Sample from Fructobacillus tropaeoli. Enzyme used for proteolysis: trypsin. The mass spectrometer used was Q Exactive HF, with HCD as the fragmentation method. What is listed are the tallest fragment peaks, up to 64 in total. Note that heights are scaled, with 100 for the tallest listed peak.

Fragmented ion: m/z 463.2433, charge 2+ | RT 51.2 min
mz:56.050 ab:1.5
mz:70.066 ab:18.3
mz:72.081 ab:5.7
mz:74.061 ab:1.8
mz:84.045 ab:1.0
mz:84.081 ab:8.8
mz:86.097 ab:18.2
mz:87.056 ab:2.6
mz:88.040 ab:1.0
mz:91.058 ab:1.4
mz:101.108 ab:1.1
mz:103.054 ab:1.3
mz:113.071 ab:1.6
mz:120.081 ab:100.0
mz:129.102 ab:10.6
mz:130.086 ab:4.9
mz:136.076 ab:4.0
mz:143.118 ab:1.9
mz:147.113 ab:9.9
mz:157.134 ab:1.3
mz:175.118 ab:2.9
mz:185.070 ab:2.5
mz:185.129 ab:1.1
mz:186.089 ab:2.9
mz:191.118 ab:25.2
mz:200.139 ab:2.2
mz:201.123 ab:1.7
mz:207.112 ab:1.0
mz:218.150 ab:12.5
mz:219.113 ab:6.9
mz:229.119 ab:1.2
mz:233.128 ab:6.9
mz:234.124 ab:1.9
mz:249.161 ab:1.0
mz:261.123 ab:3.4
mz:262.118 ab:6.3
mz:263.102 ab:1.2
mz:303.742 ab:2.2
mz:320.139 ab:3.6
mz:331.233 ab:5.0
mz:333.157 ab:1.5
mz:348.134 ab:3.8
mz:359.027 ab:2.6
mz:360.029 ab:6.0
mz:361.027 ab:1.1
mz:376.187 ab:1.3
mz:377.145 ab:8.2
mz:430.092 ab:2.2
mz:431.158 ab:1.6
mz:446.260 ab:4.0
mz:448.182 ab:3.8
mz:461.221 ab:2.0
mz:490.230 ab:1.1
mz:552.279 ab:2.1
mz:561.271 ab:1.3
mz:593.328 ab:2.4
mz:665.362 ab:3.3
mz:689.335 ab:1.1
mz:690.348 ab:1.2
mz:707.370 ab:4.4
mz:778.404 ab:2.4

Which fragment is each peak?
147.113: y1 +K
218.150: y2 +A
331.233: y3 +I
446.260: y4 +D
593.328: y5 +F
707.370: y6 +N
778.404: y7 +A
219.113: b2 +FA
333.157: b3 +N
129.102: y1-H2O
130.086: y1-NH3
200.139: y2-H2O
201.123: y2-NH3
690.348: y6-NH3
191.118: a2
157.134: internal-IA-CO
185.129: internal-IA
186.089: internal-AN
229.119: internal-DI
234.124: internal-NF-CO
262.118: internal-NF
263.102: internal-FD
376.187: internal-FDI
377.145: internal-NFD
448.182: internal-ANFD
490.230: internal-NFDI
84.081: immonium K-NH3
86.097: immonium L/I
87.056: immonium N
88.040: immonium D
101.108: immonium K
120.081: immonium F

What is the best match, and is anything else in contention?
FANFDIAK
Certainty: confident
Next best: none in contention

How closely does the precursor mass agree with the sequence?
The calculated m/z equals 463.2425; accordingly, the error equals +1.7 ppm.